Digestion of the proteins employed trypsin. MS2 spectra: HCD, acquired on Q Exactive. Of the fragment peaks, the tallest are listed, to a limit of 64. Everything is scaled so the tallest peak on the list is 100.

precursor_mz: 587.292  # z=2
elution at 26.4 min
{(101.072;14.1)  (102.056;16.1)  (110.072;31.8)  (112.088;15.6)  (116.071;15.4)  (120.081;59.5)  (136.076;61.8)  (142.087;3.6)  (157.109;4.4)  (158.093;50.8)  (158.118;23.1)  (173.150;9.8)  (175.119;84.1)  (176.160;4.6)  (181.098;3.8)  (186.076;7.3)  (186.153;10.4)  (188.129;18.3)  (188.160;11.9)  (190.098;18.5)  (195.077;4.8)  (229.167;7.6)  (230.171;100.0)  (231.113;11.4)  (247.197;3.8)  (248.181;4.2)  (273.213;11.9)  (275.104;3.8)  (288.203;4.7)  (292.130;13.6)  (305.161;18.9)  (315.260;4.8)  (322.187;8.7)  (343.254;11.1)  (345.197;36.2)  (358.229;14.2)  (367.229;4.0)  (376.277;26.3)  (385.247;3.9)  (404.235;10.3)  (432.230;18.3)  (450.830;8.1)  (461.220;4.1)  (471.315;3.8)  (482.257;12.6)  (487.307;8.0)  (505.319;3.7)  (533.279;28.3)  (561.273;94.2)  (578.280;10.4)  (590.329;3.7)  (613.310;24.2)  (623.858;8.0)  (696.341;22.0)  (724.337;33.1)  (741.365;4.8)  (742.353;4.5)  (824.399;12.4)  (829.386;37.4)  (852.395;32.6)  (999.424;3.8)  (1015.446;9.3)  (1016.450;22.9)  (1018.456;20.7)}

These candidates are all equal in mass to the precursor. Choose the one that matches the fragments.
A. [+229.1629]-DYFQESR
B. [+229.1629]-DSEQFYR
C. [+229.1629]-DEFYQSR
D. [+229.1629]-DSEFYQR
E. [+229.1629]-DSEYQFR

Which one? E, [+229.1629]-DSEYQFR. Matched b and y ion counts: 3 for A, 7 for B, 3 for C, 7 for D and 10 for E.

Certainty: 99%
Peak annotations:
mz,ion
101.07,immonium Q
102.06,immonium E
112.09,immonium R-NH3
120.08,immonium F
136.08,immonium Y
157.11,y1-H2O
158.09,y1-NH3
175.12,y1
230.17,intact tag
292.13,YQ internal
305.16,y2-NH3
322.19,y2
345.20,b1
404.24,a2
432.23,b2
533.28,a3
561.27,b3
613.31,y4
696.34,a4
724.34,b4
742.35,y5
824.40,a5
829.39,y6
852.40,b5